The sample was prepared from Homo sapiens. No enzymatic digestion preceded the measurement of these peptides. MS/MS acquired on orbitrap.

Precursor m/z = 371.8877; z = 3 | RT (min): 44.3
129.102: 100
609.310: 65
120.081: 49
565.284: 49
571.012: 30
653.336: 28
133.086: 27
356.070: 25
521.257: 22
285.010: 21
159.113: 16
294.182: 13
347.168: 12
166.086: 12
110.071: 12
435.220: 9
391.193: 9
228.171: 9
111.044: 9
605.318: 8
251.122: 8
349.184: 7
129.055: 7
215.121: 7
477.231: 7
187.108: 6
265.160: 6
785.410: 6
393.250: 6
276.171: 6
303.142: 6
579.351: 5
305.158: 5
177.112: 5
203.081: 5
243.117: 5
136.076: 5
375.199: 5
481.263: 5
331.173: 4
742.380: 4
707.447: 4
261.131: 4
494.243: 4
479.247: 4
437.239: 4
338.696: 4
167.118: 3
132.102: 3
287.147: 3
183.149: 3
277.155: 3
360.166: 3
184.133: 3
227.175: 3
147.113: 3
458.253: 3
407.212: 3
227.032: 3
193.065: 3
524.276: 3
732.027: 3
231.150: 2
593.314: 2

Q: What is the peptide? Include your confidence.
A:
  KMFKSVVKF | 99%

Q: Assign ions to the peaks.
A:
mz,ion
166.086,y1
294.182,y2
393.250,y3
579.351,y5
707.447,y6
407.212,b3
276.171,y2-H2O
277.155,y2-NH3
243.117,b2-NH3
605.318,b5-NH3
120.081,Imm-F

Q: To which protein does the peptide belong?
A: BTB/POZ domain-containing protein KCTD14 (KCTD14, Q9BQ13), residues 193 to 201.